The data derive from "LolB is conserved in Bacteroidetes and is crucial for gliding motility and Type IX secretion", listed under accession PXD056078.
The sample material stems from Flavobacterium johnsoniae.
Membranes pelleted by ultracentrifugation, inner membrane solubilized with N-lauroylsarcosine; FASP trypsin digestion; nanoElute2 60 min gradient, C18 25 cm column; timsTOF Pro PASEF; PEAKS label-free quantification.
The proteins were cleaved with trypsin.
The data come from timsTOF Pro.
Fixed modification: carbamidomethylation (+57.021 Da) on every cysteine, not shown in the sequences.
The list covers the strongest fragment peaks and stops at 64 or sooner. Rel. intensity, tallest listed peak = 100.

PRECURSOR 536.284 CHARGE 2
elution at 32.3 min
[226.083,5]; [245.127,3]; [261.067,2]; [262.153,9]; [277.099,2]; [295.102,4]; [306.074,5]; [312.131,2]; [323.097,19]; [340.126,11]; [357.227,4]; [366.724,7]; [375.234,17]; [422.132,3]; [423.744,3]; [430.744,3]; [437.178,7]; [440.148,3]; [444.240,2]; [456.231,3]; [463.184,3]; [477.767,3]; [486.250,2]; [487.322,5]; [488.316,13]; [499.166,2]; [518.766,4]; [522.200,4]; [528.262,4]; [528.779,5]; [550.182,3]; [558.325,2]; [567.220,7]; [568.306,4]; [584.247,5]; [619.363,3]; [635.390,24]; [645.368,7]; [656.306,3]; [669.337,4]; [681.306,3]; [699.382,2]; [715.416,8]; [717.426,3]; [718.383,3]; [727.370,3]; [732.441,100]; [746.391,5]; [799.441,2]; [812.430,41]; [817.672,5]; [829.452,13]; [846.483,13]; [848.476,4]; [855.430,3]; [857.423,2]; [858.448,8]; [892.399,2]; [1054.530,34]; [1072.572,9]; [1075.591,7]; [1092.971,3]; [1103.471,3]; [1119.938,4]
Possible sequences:
- (pyro)-QNNPFLISR, probability 99%
Formula: C48H74N14O14; Bond coverage: 6 of 8; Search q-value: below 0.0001; Protein match: Outer membrane receptor for ferrienterochelin and colicins (SAMN05444388_108106, A0A1M5RDD6); Position in protein: 690-698; Order taken from the database: Q1-N2, S8-R9
Peaks accounted for:
[226.083,5] = b2+; [245.127,3] = y2-NH3+; [261.067,2] = unassigned; [262.153,9] = y2+; [277.099,2] = unassigned; [295.102,4] = unassigned; [306.074,5] = unassigned; [312.131,2] = a3+; [323.097,19] = b3-NH3+; [340.126,11] = b3+; [357.227,4] = y3-H2O+; [366.724,7] = y6++; [375.234,17] = y3+; [422.132,3] = unassigned; [423.744,3] = y7++; [430.744,3] = unassigned; [437.178,7] = b4+; [440.148,3] = unassigned; [444.240,2] = unassigned; [456.231,3] = unassigned; [463.184,3] = unassigned; [477.767,3] = unassigned; [486.250,2] = unassigned; [487.322,5] = unassigned; [488.316,13] = y4+; [499.166,2] = unassigned; [518.766,4] = unassigned; [522.200,4] = unassigned; [528.262,4] = unassigned; [528.779,5] = unassigned; [550.182,3] = unassigned; [558.325,2] = internal PFLIS; [567.220,7] = b5-NH3+; [568.306,4] = unassigned; [584.247,5] = b5+; [619.363,3] = unassigned; [635.390,24] = y5+; [645.368,7] = unassigned; [656.306,3] = unassigned; [669.337,4] = unassigned; [681.306,3] = unassigned; [699.382,2] = unassigned; [715.416,8] = y6-NH3+; [717.426,3] = unassigned; [718.383,3] = unassigned; [727.370,3] = unassigned; [732.441,100] = y6+; [746.391,5] = unassigned; [799.441,2] = unassigned; [812.430,41] = unassigned; [817.672,5] = unassigned; [829.452,13] = y7-NH3+; [846.483,13] = y7+; [848.476,4] = unassigned; [855.430,3] = unassigned; [857.423,2] = unassigned; [858.448,8] = unassigned; [892.399,2] = unassigned; [1054.530,34] = unassigned; [1072.572,9] = unassigned; [1075.591,7] = unassigned; [1092.971,3] = unassigned; [1103.471,3] = unassigned; [1119.938,4] = unassigned